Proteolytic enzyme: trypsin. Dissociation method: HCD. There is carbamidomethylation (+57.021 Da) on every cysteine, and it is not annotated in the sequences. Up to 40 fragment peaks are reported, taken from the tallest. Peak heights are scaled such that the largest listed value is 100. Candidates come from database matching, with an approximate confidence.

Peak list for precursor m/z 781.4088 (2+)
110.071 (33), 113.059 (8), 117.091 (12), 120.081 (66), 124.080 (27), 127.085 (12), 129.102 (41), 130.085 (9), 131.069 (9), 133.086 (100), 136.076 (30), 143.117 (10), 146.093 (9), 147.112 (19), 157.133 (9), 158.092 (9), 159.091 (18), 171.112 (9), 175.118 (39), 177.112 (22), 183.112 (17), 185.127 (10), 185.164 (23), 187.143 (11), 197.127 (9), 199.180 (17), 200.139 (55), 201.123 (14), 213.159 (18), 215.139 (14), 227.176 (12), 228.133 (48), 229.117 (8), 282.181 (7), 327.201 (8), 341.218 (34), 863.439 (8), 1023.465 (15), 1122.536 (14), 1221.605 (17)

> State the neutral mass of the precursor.
The neutral mass is 1560.803 Da, from (m/z − 1.00728) × 2.

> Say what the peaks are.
[(120.08, "F immonium"), (158.09, "y1-NH3"), (175.12, "y1"), (200.14, "a2"), (228.13, "b2"), (341.22, "b3"), (863.44, "y7"), (1023.47, "y8"), (1122.54, "y9"), (1221.61, "y10")]

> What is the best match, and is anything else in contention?
* NLIVVCFEVNAQR (prob. 99%)

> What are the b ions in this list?
b2 and b3.

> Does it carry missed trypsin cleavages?
It has none.

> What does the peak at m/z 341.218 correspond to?
Peak at m/z 341.218, assigned b3: the first 3 residues (NLI), charge 1+.

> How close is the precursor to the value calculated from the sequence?
The expected m/z is 781.4114, making the error -3.3 ppm.